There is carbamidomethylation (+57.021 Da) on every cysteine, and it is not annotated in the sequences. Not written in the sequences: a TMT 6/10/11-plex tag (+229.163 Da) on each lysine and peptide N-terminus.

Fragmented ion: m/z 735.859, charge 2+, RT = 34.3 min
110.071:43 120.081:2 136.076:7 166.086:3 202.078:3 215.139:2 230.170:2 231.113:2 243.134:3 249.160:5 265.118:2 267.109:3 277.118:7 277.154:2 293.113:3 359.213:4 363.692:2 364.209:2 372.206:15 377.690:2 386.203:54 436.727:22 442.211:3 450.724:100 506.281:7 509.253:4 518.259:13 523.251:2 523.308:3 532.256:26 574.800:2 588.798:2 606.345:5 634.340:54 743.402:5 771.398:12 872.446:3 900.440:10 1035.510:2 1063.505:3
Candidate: EFQHEYIEF
Estimated probability: 99%
PTMs: only the fixed ones
Elemental formula: C67[13C]4H96N13[15N]O20
Monoisotopic mass: 1469.7030 Da
Matched intensity: 84%
Backbone bonds with an ion: 8 of 8
From protein: ATP synthase subunit alpha (atpA, A0A411DI82)
Location: 480-488
Observed mass: 1469.703 Da
Ions assigned: imm(H) at 110.071 | imm(F) at 120.081 | imm(Y) at 136.076 | y1+ at 166.086 | IE-CO internal at 215.139 | cleaved tag at 230.170 | IE internal at 243.134 | YI-CO internal at 249.160 | EY-CO internal at 265.118 | HE internal at 267.109 | y2-H2O+ at 277.118 | YI internal at 277.154 | EY internal at 293.113 | b1+ at 359.213 | b4-NH3++ at 377.690 | b4++ at 386.203 | b5-NH3++ at 442.211 | b5++ at 450.724 | b2+ at 506.281 | b6-H2O++ at 523.251 | b6++ at 532.256 | b7++ at 588.798 | a3+ at 606.345 | b3+ at 634.340 | a4+ at 743.402 | b4+ at 771.398 | a5+ at 872.446 | b5+ at 900.440 | a6+ at 1035.510 | b6+ at 1063.505

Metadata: Source species: Chryseobacterium sp. P567. The sample: strain: WX1; material: cells; time: 24 h; medium: doxycycline degradation medium. Digestion enzyme: trypsin. MS2 spectra: HCD, acquired on Orbitrap Exploris 480.